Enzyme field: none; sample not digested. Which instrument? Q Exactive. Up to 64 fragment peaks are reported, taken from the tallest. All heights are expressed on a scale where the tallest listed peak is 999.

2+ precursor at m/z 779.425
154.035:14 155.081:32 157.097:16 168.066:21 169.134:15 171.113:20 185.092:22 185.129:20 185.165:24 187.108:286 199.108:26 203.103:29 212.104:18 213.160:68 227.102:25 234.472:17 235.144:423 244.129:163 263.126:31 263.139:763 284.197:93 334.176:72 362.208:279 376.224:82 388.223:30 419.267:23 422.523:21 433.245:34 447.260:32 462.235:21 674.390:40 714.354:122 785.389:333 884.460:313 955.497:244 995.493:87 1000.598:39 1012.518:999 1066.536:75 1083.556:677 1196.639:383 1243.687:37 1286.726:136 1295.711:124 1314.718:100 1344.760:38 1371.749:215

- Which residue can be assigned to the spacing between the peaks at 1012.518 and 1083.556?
  The spacing comes out at 71.038. That corresponds to alanine (A), residue mass 71.037.

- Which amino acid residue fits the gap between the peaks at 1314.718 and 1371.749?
  Subtraction gives 57.031, which matches the residue mass of glycine (G) (57.021).

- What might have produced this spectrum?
  - VYVLAGAVARENAGPA | 99%

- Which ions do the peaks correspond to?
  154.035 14 ?
155.081 32 int GP
157.097 16 ?
168.066 21 ?
169.134 15 ?
171.113 20 int AV
185.092 22 ?
185.129 20 int LA
185.165 24 int VL-CO
187.108 286 y2
199.108 26 ?
203.103 29 ?
212.104 18 ?
213.160 68 int VL
227.102 25 ?
234.472 17 ?
235.144 423 a2
244.129 163 y3
263.126 31 ?
263.139 763 b2
284.197 93 int VLA
334.176 72 ?
362.208 279 b3
376.224 82 int YVL
388.223 30 ?
419.267 23 ?
422.523 21 ?
433.245 34 ?
447.260 32 int YVLA
462.235 21 ?
674.390 40 b7
714.354 122 y7
785.389 333 y8
884.460 313 y9
955.497 244 y10
995.493 87 y11-NH3
1000.598 39 b10
1012.518 999 y11
1066.536 75 y12-NH3
1083.556 677 y12
1196.639 383 y13
1243.687 37 b12
1286.726 136 a13
1295.711 124 y14
1314.718 100 b13
1344.760 38 ?
1371.749 215 b14

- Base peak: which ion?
  The identity of the m/z 1012.518 peak is y11: the last 11 residues (GAVARENAGPA), charge 1+.

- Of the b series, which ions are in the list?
  b2, b3, b7, b10, b12, b13 and b14.